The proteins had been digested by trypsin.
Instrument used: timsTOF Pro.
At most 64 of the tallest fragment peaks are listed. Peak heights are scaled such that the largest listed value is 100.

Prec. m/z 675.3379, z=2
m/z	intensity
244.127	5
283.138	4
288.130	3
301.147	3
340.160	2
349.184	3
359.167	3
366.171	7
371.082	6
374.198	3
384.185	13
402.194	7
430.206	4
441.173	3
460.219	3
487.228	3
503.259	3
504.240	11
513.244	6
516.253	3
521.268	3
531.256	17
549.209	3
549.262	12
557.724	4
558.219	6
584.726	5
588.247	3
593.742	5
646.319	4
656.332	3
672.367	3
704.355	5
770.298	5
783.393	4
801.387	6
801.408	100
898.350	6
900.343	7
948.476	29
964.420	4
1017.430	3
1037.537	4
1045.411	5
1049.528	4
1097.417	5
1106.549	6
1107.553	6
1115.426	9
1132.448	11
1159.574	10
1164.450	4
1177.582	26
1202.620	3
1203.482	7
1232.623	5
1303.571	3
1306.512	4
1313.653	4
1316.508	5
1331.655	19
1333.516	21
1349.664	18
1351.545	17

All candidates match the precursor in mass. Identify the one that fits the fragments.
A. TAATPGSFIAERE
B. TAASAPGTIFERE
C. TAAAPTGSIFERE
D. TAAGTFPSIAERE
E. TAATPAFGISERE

D; TAAGTFPSIAERE.

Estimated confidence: secure
Assigned peaks:
y4: 504.240
y6: 704.355
y7: 801.408
y8: 948.476
y9: 1049.528
y10: 1106.549
y11: 1177.582
b3: 244.127
b4: 301.147
b5: 402.194
b6: 549.262
b7: 646.319
b12: 1202.620
y7-18: 783.393
y9-18(2+): 516.253
y11-18: 1159.574
b4-18: 283.138
b5-18: 384.185
b6-18: 531.256
a6: 521.268
precursor: 1349.664
y10 isotope: 1107.553